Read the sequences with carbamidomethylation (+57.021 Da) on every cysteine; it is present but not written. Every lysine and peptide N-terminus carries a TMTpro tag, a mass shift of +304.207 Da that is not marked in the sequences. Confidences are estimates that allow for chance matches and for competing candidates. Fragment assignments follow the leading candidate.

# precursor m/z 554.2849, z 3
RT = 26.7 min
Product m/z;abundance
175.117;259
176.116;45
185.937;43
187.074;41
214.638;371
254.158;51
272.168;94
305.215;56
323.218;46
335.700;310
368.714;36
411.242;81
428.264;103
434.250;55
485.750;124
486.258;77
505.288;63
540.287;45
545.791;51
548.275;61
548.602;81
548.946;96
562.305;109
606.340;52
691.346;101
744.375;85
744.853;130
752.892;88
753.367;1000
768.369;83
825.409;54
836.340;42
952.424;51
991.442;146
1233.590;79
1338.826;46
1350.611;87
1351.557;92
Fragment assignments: 175.117 = y1; 214.638 = y3^2; 335.700 = y5^2; 411.242 = y3-17; 428.264 = y3; 434.250 = b1; 485.750 = y8^2; 505.288 = b2; 540.287 = y4-17; 548.275 = precursor-18^3; 548.602 = precursor-17^3; 562.305 = b3; 691.346 = b4; 825.409 = y7-17; 991.442 = b7; 1233.590 = b9
Assignment: EAGEQGDIEPRR (prob. 99%)
PTMs: only the fixed ones
Precursor error: -10.4 ppm
Bond coverage: 7 of 11
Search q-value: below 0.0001
Residues whose order the peaks leave open: Q5-D7, I8-E9, P10-R11

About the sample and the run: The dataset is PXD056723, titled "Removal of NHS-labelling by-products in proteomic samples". The study's record names Homo sapiens and Bos taurus. Sample conditions: strain: Expi293; material: cell line tryptic peptides; treatment: Tris quench. The digesting enzyme was trypsin. MS2 spectra: HCD, acquired on Orbitrap Ascend.